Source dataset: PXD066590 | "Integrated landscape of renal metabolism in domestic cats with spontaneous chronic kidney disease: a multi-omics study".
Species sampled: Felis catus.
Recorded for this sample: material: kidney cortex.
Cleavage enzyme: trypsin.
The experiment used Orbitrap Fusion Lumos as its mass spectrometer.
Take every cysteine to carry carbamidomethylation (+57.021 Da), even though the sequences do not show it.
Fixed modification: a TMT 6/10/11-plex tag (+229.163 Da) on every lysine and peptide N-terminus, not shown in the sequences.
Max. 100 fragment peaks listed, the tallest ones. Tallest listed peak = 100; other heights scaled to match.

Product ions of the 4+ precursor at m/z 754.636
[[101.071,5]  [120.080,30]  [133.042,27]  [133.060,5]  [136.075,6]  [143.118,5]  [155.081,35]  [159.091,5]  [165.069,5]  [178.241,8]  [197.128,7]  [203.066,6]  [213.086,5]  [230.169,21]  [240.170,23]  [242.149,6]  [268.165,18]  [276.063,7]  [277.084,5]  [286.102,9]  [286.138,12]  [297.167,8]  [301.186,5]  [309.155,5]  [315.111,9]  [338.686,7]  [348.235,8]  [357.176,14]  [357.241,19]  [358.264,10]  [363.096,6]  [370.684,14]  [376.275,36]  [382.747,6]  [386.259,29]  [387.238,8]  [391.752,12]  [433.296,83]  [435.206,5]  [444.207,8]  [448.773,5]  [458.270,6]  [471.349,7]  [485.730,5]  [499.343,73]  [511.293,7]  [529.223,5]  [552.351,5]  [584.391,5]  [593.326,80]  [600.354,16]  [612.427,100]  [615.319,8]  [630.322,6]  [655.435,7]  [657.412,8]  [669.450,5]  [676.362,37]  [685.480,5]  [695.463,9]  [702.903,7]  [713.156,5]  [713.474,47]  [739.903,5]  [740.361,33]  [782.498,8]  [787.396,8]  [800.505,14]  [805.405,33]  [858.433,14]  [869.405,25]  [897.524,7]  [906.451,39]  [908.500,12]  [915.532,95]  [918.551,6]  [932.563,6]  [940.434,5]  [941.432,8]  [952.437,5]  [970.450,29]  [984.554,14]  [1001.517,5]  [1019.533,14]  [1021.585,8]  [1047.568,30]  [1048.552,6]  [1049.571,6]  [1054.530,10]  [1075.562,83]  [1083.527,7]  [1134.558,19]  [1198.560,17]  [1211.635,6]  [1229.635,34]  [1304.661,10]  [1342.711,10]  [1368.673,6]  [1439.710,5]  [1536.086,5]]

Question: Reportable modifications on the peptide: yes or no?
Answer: Yes, this peptide carries oxidation on M21.

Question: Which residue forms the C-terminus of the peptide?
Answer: It is lysine (K).

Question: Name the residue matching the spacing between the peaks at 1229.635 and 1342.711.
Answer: That is a gap of 113.076, so it matches leucine or isoleucine (L/I) (residue mass 113.084).

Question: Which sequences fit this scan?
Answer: GVILTSDCPGIFSAGLDLTEM[+15.9949]CGK (firm)

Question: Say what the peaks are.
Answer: 376.28 -> y1; 433.30 -> y2; 593.33 -> y3; 297.17 -> y3(2+); 740.36 -> y4; 370.68 -> y4(2+); 869.41 -> y5; 435.21 -> y5(2+); 970.45 -> y6; 485.73 -> y6(2+); 1083.53 -> y7; 1198.56 -> y8; 1368.67 -> y10; 1439.71 -> y11; 386.26 -> b2; 499.34 -> b3; 612.43 -> b4; 713.47 -> b5; 800.51 -> b6; 915.53 -> b7; 1075.56 -> b8; 1229.64 -> b10; 1342.71 -> b11; 676.36 -> y4-CH4SO; 338.69 -> y4-CH4SO(2+); 805.41 -> y5-CH4SO; 906.45 -> y6-CH4SO; 952.44 -> y6-H2O; 1019.53 -> y7-CH4SO; 1134.56 -> y8-CH4SO; 1304.66 -> y10-CH4SO; 695.46 -> b5-H2O; 782.50 -> b6-H2O; 897.52 -> b7-H2O; 1211.64 -> b10-H2O; 358.26 -> a2; 471.35 -> a3; 685.48 -> a5; 1047.57 -> a8; 155.08 -> int PG; 203.07 -> int SD; 242.15 -> int AGL; 268.17 -> int PGI; 276.06 -> int DC; 277.08 -> int EM[+15.9949]; 286.14 -> int GLD; 315.11 -> int CPG; 357.18 -> int AGLD; 363.10 -> int SDC; 120.08 -> immonium F; 133.04 -> immonium C(cam); 230.17 -> cleaved tag

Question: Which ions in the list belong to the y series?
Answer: y1, y2, y3, y4, y5, y6, y7, y8, y10 and y11.

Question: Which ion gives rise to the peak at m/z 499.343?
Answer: The ion observed at m/z 499.343 is b3. It represents the first 3 residues (GVI), charge 1+.